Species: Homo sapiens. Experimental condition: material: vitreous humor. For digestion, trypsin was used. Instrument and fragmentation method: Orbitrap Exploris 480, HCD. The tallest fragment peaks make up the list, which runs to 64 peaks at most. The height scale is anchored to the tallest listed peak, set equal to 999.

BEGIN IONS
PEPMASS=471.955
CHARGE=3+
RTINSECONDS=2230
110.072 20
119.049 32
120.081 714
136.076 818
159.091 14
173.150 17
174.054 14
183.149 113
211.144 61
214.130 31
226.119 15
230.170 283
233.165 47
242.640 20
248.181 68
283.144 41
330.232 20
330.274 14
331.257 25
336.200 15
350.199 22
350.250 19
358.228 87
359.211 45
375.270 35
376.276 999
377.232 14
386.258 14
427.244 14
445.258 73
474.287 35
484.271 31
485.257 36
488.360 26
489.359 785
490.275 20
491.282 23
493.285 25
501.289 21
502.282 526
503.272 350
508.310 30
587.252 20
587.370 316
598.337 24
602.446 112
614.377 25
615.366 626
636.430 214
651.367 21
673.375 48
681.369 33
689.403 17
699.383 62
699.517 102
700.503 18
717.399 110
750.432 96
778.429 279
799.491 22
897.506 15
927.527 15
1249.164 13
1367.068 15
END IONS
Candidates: {"(+229.16)-QSGLYFIK(+229.16)": "99%"}
Modifications: a TMT 6/10/11-plex tag on the N-terminus and a TMT 6/10/11-plex tag on K8
Molecular formula: C62[13C]8H110N12[15N]2O16
Taxon: Homo sapiens
Stretches of unproven order: none
Peak labels:
immonium F: 120.081
immonium Y: 136.076
cleaved tag: 230.170
a1: 330.232
b1: 358.228
y1: 376.276
b2: 445.258
a3: 474.287
b3-H2O: 484.271
b3-NH3: 485.257
y2: 489.359
b3: 502.282
a4: 587.370
b4-NH3: 598.337
b4: 615.366
y3: 636.430
a5: 750.432
b5: 778.429
y4: 799.491